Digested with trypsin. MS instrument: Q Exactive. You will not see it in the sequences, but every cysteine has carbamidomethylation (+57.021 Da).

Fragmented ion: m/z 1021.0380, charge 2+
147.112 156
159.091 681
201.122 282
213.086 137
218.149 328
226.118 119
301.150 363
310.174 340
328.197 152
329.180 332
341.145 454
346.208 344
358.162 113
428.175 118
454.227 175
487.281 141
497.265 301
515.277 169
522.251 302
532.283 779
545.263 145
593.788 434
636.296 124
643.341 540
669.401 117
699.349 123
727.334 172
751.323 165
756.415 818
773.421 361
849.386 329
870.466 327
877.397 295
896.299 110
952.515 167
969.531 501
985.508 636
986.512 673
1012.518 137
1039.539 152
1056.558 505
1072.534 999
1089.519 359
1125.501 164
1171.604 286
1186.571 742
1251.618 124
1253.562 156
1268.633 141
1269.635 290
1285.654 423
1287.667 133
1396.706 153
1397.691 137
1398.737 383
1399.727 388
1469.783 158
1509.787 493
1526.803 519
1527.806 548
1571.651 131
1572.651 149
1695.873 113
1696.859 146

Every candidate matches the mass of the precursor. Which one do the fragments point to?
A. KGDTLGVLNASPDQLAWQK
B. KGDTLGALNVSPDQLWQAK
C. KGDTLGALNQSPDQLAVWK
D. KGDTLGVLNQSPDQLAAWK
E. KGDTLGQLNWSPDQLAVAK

Option B, KGDTLGALNVSPDQLWQAK. The b and y ions that match come to 14 for A, 23 for B, 11 for C, 5 for D and 6 for E.

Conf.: confident, 99%
Peak annotations: y1+ (147.112), imm(W) (159.091), y2-NH3+ (201.122), int(PD) (213.086), y2+ (218.149), b3+ (301.150), y3-H2O+ (328.197), y3-NH3+ (329.180), int(PDQ) (341.145), y3+ (346.208), int(SPDQ) (428.175), int(PDQL) (454.227), b5-H2O+ (497.265), b5+ (515.277), y4+ (532.283), b7+ (643.341), b8+ (756.415), y6+ (773.421), b9+ (870.466), b10-NH3+ (952.515), b10+ (969.531), y8+ (985.508), y8+ isotope (986.512), p-NH3++ (1012.518), b11-NH3+ (1039.539), b11+ (1056.558), y9+ (1072.534), y10+ (1171.604), b13-NH3+ (1251.618), b13+ (1268.633), y11+ (1285.654), b14+ (1396.706), y12+ (1398.737), y13+ (1469.783), b15+ (1509.787), y14+ (1526.803), y14+ isotope (1527.806), b16+ (1695.873)